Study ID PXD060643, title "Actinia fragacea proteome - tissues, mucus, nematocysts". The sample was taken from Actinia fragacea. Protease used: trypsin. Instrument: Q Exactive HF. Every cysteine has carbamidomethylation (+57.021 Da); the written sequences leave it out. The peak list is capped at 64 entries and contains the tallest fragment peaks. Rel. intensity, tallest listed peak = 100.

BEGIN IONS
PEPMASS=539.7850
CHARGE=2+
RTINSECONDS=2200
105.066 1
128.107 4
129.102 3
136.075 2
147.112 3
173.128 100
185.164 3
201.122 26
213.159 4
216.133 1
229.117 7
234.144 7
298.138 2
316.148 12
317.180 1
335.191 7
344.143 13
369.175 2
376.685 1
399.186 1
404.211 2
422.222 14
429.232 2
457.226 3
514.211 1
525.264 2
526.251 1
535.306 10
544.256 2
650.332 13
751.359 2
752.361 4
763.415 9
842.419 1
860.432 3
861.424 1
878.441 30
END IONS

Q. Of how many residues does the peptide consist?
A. Residues: 10.

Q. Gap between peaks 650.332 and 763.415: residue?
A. Gap 113.083: leucine or isoleucine (L/I), residue mass 113.084.

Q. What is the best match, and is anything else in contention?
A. SIDIDISTSK
Match confidence: 99%
Lower-ranked matches: -

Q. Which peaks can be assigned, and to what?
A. 173.128: a2 | 878.441: y8 | 201.122: b2 | 422.222: y4 | 344.143: int DID | 650.332: y6 | 316.148: b3 | 535.306: y5 | 763.415: y7 | 229.117: int ID | 335.191: y3 | 234.144: y2 | 129.102: y1-18 | 147.112: y1 | 457.226: int IDID | 860.432: y8-18 | 429.232: b4 | 298.138: b3-18 | 544.256: b5 | 404.211: y4-18 | 216.133: y2-18 | 526.251: b5-18 | 317.180: y3-18